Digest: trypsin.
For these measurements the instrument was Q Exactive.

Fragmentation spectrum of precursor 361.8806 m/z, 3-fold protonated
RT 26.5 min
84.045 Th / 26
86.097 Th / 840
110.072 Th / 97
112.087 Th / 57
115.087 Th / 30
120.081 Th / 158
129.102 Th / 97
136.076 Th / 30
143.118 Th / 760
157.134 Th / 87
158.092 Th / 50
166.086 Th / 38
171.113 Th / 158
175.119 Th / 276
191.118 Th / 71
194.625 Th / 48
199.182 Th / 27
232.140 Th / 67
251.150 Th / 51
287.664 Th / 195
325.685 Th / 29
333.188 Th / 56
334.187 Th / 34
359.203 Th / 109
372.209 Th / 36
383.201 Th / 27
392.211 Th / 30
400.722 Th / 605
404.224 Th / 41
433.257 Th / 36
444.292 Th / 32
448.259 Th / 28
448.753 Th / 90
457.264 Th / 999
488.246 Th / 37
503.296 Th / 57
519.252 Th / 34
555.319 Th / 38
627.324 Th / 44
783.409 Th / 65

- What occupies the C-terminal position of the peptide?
  R, arginine.

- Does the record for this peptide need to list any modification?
  No, nothing to report.

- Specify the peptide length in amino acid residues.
  The peptide has 10 residues.

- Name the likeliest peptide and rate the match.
  GLLGVREPSR, very high, 99%

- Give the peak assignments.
  84.045 -> imm. E-H2O; 86.097 -> imm. L/I; 112.087 -> imm. R-NH3; 143.118 -> a2; 158.092 -> y1-NH3; 171.113 -> b2; 175.119 -> y1; 359.203 -> y3; 372.209 -> y6++; 383.201 -> int REP; 392.211 -> y7-NH3++; 400.722 -> y7++; 448.259 -> y8-H2O++; 448.753 -> y8-NH3++; 457.264 -> y8++; 488.246 -> y4; 627.324 -> y5-NH3; 783.409 -> y7-NH3

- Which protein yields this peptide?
  NAD-dependent epimerase/dehydratase domain-containing protein (FRAAL6652, Q0RBB1), residues 428 to 437.